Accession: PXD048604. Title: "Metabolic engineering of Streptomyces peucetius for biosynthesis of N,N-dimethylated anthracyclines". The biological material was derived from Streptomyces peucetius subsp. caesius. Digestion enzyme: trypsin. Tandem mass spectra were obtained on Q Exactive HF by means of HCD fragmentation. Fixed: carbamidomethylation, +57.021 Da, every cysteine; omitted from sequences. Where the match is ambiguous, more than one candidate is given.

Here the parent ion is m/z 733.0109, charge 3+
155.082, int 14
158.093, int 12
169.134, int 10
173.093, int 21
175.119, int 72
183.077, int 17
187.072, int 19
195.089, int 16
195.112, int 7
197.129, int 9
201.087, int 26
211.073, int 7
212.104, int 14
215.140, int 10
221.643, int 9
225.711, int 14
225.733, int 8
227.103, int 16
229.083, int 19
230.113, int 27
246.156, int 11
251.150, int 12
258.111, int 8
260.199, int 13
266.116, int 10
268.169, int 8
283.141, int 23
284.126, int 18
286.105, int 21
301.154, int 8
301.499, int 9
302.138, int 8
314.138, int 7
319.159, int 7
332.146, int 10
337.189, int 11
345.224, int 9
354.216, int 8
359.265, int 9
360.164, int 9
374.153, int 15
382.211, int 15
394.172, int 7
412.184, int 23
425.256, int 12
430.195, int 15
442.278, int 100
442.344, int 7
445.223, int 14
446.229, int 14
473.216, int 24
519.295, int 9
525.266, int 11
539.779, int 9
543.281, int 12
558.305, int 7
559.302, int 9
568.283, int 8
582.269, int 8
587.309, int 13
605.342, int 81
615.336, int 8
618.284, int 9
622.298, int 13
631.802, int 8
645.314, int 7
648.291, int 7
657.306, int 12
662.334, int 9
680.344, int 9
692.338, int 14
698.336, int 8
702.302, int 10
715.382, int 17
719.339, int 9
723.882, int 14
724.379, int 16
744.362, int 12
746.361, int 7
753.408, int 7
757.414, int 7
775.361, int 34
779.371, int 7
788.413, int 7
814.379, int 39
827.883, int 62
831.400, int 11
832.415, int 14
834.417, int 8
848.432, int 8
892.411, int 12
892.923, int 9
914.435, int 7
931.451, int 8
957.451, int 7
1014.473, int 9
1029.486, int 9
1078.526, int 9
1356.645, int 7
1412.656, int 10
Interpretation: none found
Precursor neutral mass: 2196.011 Da